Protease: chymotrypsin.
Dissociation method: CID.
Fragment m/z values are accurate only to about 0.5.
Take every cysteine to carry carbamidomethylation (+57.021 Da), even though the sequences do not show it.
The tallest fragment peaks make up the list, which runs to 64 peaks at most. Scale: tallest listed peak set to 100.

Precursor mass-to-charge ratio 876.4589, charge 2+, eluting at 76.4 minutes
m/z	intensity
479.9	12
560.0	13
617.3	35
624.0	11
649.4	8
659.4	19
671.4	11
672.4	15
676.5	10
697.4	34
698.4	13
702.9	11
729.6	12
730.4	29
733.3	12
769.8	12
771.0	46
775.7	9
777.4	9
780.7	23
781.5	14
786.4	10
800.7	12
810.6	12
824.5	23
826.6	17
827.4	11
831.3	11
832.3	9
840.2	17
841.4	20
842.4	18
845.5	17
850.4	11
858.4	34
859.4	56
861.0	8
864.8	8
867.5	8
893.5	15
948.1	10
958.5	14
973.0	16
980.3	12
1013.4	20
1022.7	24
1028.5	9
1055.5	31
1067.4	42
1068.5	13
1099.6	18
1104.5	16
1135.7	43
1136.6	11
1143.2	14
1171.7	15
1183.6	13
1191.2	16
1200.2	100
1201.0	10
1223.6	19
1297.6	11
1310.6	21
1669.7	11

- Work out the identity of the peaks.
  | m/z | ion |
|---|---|
| 617.3 | y5 |
| 730.4 | y6 +L |
| 859.4 | y7 +E |
| 958.5 | y8 +V |
| 1055.5 | y9 +P |
| 1183.6 | y10 +Q |
| 697.4 | b6 |
| 893.5 | b8 +PV |
| 1022.7 | b9 +E |
| 1135.7 | b10 +L |
| 777.4 | b7-NH3 |
| 867.5 | prec-H2O++ |
| 698.4 | b6 iso1 |
| 1136.6 | b10 iso1 |

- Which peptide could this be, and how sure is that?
  ALREVQPVELPNCNL
Confidence in the match: 0.99
Alternative assignments: none close

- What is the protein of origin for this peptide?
  Serum paraoxonase/arylesterase 1 (PON1, P27169), residues 30 to 44.